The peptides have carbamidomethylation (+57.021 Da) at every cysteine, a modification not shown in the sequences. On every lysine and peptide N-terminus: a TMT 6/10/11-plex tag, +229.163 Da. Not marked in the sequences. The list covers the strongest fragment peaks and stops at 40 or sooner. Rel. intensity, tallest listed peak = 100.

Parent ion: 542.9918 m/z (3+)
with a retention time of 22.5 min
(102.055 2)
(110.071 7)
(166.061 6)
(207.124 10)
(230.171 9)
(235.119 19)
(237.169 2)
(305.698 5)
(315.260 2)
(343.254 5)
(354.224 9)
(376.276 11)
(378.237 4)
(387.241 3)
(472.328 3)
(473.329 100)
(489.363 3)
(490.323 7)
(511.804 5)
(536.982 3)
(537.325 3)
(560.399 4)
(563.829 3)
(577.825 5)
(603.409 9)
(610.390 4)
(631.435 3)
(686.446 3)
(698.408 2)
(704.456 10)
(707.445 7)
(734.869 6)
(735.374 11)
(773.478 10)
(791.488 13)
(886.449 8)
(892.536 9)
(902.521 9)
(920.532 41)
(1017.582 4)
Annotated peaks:
- y1+ +K, 376.276
- y2+ +P, 473.329
- y2++, 237.169
- y3+ +H, 610.390
- y3++, 305.698
- y4+ +P, 707.445
- y4++, 354.224
- b1+ +I, 343.254
- b2+ +F, 490.323
- b3+ +L, 603.409
- b4+ +T, 704.456
- b5+ +S, 791.488
- b6+ +E, 920.532
- b7+ +P, 1017.582
- b8++ +H, 577.825
- b4-H2O+, 686.446
- b5-H2O+, 773.478
- b6-H2O+, 902.521
- a1+, 315.260
- a6+, 892.536
- internal PH-CO, 207.124
- internal PH, 235.119
- immonium E, 102.055
- immonium H, 110.071
- intact tag, 230.171
Best hit: IFLTSEPHPK (near certain, 99%)
PTMs: only the fixed ones
Chemical formula: C71[13C]8H125N15[15N]2O19
Error: -0.7 ppm
Share of listed intensity explained: 82%
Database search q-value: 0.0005
Stretches of unproven order: none

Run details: Sample species: Chlamydomonas reinhardtii. Experimental condition: material: extracellular vesicles from culture medium. Proteins were digested with trypsin. Spectra were recorded on Orbitrap Fusion using HCD fragmentation.